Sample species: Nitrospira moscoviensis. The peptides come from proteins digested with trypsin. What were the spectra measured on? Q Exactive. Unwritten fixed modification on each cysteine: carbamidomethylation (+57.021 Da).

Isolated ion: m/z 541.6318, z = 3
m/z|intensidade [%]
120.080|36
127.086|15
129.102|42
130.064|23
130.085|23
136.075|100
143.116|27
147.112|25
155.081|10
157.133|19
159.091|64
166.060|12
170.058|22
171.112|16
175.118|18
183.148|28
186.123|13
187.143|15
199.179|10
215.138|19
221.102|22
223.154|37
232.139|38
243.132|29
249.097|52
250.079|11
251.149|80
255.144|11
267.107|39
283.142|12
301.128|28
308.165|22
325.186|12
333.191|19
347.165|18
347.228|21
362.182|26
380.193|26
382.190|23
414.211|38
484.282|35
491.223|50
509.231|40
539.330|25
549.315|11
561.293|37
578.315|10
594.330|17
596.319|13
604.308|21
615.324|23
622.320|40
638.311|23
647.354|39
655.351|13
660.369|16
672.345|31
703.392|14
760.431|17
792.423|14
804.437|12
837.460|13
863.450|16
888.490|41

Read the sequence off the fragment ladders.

The 3+ precursor at m/z 541.6318 corresponds to a neutral mass of 1621.874 Da.

y series, C-terminal residue first, counted from water plus a proton (19.018):
y1 147.112: +128.094 = K
y3 347.228: +200.116 = maybe L/I + S, or T + V; order not shown
y4 484.282: +137.054 = H
y5 647.354: +163.072 = Y
y6 760.431: +113.077 = L/I
y? 888.490: +128.059 = maybe Q, or A + G; order not shown
Last y ion to MH+: 734.39 = unidentified residues

b series, reading in from the N-terminus, initial value a proton (1.007):
b2 267.107: +266.100 = maybe E + H; order not shown
b3 380.193: +113.086 = L/I
b4 509.231: +129.038 = E
b5 622.320: +113.089 = L/I
b7 792.423: +170.103 = maybe A + V, or G + L/I; order not shown
b8 863.450: +71.027 = A

From b 622.320, y 888.490 and the neutral mass: 113.08 = L/I
From b 792.423, y 888.490 and the neutral mass: 57.02 = G

The steps fix (266.100 Da)LELLGALYH(200.116 Da)K, where a mass stands for residues that they leave open. I and L are not distinguished.

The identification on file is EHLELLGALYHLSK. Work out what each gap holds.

EH accounts for the 266.100 gap (calc. 266.102).
LS accounts for the 200.116 gap (calc. 200.116).
Total: 1621.883 Da calculated, 1621.874 Da from the precursor.

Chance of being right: 0.99
Fragment matches: 129.102 is y1-H2O, 130.085 is y1-NH3, 136.075 is imm Y, 143.116 is int LG-CO, 147.112 is y1, 171.112 is int LG, 215.138 is int LE-CO, 223.154 is int HL-CO, 243.132 is int LE, 249.097 is b2-H2O, 251.149 is int HL, 267.107 is b2, 301.128 is int YH, 347.228 is y3, 362.182 is b3-H2O, 380.193 is b3, 414.211 is int LYH, 484.282 is y4, 491.223 is b4-H2O, 509.231 is b4, 549.315 is y10-NH3++, 561.293 is b10-H2O++, 604.308 is b5-H2O, 622.320 is b5, 647.354 is y5, 760.431 is y6, 792.423 is b7, 863.450 is b8, 888.490 is y8